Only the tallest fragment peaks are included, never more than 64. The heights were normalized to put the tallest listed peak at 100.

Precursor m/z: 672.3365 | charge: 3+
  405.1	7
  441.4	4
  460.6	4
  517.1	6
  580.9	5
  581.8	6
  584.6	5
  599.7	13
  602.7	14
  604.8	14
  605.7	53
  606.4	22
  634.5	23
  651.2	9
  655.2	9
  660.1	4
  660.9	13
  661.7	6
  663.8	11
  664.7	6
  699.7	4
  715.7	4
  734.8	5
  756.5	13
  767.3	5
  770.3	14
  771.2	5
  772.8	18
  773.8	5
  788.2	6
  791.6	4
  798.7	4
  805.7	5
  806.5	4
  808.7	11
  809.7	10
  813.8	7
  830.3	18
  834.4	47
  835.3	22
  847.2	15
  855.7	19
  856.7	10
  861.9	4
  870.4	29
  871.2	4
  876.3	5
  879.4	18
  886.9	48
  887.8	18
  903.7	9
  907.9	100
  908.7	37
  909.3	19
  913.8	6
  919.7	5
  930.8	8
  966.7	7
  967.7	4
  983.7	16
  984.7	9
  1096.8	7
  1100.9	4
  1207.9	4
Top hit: DKLDFHYIQGEVEFFK
ID confidence: 90%
Modifications: none; Chemical formula: C96H135N21O27; Calculated mass: 2013.9836 Da; Cleavages seen: 8 of 15; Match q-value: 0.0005; Order taken from the database: D1-L3, F5-H6, E11-E13, F14-K16
Peaks accounted for: y3 (441.4), b8++ (517.1), b9++ (580.9), b6 (756.5), y12++ (772.8), b13++ (788.2), y6 (798.7), y13++ (830.3), y7 (855.7), y7 isotope (856.7), b7 (919.7), y8 (983.7), y8 isotope (984.7), y9 (1096.8)

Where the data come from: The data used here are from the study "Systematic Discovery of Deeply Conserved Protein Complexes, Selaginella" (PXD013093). Sample species: Selaginella moellendorffii. Conditions of this sample: run type: fraction series; material: green tissue; extract: native protein extract, size exclusion chromatography; fraction: SEC fraction 23. Digestion was done with trypsin. Instrument used: Orbitrap Fusion Lumos. Low-resolution MS/MS; allow 0.5 m/z on fragment masses.